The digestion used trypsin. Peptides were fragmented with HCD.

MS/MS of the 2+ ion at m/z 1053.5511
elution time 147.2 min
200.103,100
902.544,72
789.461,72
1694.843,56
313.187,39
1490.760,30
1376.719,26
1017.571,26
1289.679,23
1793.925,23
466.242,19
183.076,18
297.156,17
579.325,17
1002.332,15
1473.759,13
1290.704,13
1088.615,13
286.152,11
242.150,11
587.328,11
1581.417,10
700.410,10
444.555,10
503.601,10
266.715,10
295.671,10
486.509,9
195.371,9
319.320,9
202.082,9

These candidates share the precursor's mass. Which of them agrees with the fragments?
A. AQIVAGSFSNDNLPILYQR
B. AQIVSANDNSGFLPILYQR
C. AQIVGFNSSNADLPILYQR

The answer is AQIVGFNSSNADLPILYQR, option C. How many b and y ions does each candidate match? 8 for A, 8 for B and 13 for C.

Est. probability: 99%
Peak labels:
183.076,b2-NH3
200.103,b2
202.082,int(NS)
242.150,int(QI)
286.152,y2-NH3
313.187,b3
466.242,y3
579.325,y4
789.461,y6
902.544,y7
1017.571,y8
1088.615,y9
1289.679,y11
1376.719,y12
1490.760,y13
1694.843,y15
1793.925,y16